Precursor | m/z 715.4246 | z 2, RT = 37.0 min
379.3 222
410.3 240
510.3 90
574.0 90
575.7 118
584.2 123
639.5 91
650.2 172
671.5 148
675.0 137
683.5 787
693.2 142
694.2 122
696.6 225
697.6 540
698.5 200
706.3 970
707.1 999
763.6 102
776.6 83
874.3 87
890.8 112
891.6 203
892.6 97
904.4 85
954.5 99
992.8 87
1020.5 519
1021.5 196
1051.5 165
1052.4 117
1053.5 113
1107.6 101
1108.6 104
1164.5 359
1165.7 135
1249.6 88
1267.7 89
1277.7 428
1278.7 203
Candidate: R(+6.02)LTVSSLQESGLK(+6.02) (99%)
Mods: a heavy SILAC label on R1 and a heavy SILAC label on K13; Formula: C48[13C]12H108N18O21; Matched intensity: 46%; Protein: Filamin-A (Flna, Q8BTM8); Protein positions: 2334-2346; Species: Mus musculus; Order not shown by the fragments: L2-V4, S5-L7
Peak identities:
ion	m/z
y4	410.3
b12^2	639.5
b6 or y6-17	650.2
precursor-18^2	706.3
b7	763.6
b8	891.6
b8 13C	892.6
y9	954.5
b9	1020.5
b9 13C	1021.5
b10	1107.6
b11	1164.5
b11 13C	1165.7
y12-18 or a12	1249.6
y12	1267.7
b12	1277.7
b12 13C	1278.7

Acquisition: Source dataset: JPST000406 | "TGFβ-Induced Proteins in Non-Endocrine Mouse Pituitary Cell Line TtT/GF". This sample is of Mus musculus origin. Digestion of the proteins employed trypsin. Instrument: LTQ Orbitrap. MS2 resolution: low (0.5 m/z tolerance).